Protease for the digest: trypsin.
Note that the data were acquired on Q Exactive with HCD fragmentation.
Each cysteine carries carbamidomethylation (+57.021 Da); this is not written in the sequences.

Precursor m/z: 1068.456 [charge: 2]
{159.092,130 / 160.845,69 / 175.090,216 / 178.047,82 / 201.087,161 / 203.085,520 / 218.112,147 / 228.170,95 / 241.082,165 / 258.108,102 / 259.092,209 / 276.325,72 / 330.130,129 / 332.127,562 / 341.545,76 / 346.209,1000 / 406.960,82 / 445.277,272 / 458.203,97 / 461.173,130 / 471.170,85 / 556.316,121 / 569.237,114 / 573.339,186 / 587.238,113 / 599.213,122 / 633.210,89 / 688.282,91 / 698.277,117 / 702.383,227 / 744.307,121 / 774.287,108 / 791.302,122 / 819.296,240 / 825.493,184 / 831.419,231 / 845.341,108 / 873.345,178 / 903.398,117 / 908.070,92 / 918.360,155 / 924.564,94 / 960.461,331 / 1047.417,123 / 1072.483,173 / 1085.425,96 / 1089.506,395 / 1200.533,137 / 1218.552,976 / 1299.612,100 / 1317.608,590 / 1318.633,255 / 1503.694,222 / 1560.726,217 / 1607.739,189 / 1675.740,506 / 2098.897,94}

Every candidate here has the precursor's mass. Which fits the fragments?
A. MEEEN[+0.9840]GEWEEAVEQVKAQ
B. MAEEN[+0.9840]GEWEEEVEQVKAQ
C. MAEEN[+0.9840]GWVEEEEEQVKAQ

MAEEN[+0.9840]GWVEEEEEQVKAQ (C). Per candidate, the matched b and y ions number 5 for A, 12 for B and 20 for C.

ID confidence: 0.98
Ions assigned: 159.092: W immonium; 175.090: a2+; 201.087: y2-NH3+; 203.085: b2+; 218.112: y2+; 228.170: int. VK; 241.082: int. EE-H2O; 258.108: int. EQ; 259.092: int. EE; 330.130: int. AEE; 332.127: b3+; 346.209: y3+; 445.277: y4+; 458.203: int. N[+0.9840]GWV; 461.173: b4+; 556.316: y5-NH3+; 573.339: y5+; 633.210: b6+; 702.383: y6+; 791.302: a7+; 819.296: b7+; 831.419: y7+; 918.360: b8+; 960.461: y8+; 1047.417: b9+; 1072.483: y9-NH3+; 1089.506: y9+; 1200.533: y10-H2O+; 1218.552: y10+; 1299.612: y11-H2O+; 1317.608: y11+; 1503.694: y12+; 1560.726: y13+; 1675.740: y14+